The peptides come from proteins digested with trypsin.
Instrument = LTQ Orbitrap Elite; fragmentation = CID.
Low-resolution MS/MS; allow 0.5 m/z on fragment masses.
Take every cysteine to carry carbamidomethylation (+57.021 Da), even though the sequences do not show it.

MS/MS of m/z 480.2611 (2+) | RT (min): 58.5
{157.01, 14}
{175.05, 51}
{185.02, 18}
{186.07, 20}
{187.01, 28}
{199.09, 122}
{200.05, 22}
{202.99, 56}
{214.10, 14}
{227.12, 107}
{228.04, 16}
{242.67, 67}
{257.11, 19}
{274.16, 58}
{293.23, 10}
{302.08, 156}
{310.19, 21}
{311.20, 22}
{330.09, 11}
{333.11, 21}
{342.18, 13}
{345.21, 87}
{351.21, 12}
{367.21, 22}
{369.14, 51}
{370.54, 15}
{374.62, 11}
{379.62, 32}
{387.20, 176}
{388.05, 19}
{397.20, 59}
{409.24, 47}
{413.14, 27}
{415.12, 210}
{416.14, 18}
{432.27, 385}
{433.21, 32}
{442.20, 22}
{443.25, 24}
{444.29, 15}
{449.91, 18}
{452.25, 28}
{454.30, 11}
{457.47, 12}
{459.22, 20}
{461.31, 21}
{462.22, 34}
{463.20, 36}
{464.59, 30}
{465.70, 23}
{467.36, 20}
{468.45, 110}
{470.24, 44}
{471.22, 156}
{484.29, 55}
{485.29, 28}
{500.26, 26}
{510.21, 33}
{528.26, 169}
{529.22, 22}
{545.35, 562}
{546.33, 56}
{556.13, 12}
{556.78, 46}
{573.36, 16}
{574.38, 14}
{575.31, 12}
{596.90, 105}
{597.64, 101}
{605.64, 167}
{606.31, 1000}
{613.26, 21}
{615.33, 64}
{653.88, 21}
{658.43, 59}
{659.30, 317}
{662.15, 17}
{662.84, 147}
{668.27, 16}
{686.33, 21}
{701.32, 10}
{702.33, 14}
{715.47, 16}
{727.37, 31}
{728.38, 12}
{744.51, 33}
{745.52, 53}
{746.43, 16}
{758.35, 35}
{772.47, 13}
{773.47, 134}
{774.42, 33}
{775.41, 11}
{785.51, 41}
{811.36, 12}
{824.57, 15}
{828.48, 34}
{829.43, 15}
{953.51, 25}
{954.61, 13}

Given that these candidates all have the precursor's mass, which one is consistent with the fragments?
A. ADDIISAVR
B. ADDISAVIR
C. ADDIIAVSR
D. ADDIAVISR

A

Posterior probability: 99%
Interpreted peaks: 175.05 is y1, 187.01 is b2, 302.08 is b3, 345.21 is y3, 387.20 is y7++ or a4, 397.20 is b4-H2O, 415.12 is b4, 416.14 is b4 M+1, 432.27 is y4, 433.21 is y4 M+1, 471.22 is parent-H2O++, 500.26 is a5, 510.21 is b5-H2O, 528.26 is b5, 529.22 is b5 M+1, 545.35 is y5, 546.33 is y5 M+1, 615.33 is b6, 658.43 is y6, 686.33 is b7, 773.47 is y7, 774.42 is y7 M+1, 785.51 is b8